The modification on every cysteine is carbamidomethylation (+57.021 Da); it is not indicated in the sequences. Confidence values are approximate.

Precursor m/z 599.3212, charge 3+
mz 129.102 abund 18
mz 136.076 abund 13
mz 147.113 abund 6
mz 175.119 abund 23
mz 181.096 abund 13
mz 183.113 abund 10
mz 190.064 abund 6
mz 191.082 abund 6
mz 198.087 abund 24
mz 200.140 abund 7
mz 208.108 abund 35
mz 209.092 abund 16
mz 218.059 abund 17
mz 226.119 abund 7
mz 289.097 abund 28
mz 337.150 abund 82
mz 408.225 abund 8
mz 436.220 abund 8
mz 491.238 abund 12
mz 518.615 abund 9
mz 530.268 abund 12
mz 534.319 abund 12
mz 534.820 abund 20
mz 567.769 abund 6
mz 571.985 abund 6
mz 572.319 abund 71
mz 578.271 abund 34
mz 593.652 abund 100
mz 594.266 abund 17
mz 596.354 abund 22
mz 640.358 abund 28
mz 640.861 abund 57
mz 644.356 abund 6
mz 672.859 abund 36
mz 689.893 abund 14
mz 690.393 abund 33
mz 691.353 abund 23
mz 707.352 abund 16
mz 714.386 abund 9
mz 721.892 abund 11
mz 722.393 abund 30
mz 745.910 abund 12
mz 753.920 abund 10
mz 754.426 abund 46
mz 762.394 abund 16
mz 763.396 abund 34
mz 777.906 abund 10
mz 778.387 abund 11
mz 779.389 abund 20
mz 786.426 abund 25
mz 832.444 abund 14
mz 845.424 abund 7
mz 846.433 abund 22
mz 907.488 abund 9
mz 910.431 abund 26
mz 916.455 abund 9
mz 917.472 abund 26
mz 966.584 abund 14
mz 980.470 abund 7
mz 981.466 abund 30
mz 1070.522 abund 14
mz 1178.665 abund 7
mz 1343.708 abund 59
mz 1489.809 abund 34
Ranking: {"QPQVM(ox)ETTIRPPVQR": "firm, 99%"}
Chemical formula: C76H130N24O24S
Matched intensity: 23%
Species: Sordaria macrospora
Observed mass: 1794.942 Da
Stretches of unproven order: Q1-P2, M5-E6, T8-R10, P11-Q14
Fragment ions: 337.150 b3-NH3 | 1343.708 y11 | 208.108 b2-H2O | 175.119 y1 | 596.354 y5 | 209.092 b2-NH3 | 966.584 y8 | 689.893 y12-CH4SO++ | 534.319 y9++ | 721.892 y12++ | 436.220 b4-NH3 | 1178.665 y10-H2O | 226.119 b2
Looks chimeric with: GCAM(ox)ALSGMGAR, charge 2, m/z 599.26; its peaks: 218.059 b2 | 289.097 b3 | 491.238 y5 | 578.271 y6 | 691.353 y7 | 762.394 y8 | 980.470 y10

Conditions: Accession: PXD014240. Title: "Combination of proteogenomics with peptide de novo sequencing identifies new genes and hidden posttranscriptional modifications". Origin (species): Sordaria macrospora. Sample conditions: strain: R19027 (wild type); genotype: wild type; genome: PRJNA391581; material: mycelium; time: 7 days; medium: BMM liquid medium; method: trypsin digestion, pH 8. The digesting enzyme was trypsin.